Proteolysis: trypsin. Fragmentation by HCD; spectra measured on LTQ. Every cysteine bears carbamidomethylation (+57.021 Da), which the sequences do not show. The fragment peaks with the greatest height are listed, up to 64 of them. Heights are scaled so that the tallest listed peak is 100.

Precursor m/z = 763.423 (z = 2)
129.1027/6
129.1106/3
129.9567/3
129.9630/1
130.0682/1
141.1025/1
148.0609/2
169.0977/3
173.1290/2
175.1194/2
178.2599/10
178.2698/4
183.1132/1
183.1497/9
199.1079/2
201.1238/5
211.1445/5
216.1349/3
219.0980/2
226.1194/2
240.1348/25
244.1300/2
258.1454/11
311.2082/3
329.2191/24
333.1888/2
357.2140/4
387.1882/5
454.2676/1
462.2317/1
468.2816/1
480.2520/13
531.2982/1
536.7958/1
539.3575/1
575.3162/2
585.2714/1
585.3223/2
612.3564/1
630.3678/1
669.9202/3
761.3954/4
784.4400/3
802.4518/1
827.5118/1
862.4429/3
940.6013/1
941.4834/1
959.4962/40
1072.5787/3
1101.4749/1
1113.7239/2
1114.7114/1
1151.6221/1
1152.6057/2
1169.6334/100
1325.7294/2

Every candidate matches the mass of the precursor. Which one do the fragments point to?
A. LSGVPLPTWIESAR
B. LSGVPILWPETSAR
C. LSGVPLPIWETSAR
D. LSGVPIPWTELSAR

A, peptide LSGVPLPTWIESAR. In terms of matched b and y ions, the counts are 17 for A, 13 for B, 14 for C and 15 for D.

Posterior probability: 99%
Fragment annotation: {"1169.6334": "y10", "959.4962": "y8", "240.1348": "b3-H2O", "329.2191": "a4", "480.2520": "y8^2+", "258.1454": "b3", "183.1497": "PL-CO internal", "211.1445": "PL internal", "201.1238": "b2", "357.2140": "b4", "761.3954": "y6", "1072.5787": "y9", "862.4429": "y7", "333.1888": "y3", "575.3162": "y5", "173.1290": "a2", "244.1300": "SGV internal", "585.3223": "y10^2+", "1325.7294": "y12", "199.1079": "PT internal", "1152.6057": "y10-NH3", "175.1194": "y1", "226.1194": "SGV-H2O internal", "462.2317": "y4", "454.2676": "b5", "183.1132": "b2-H2O", "1151.6221": "y10-H2O", "536.7958": "y9^2+", "941.4834": "y8-H2O"}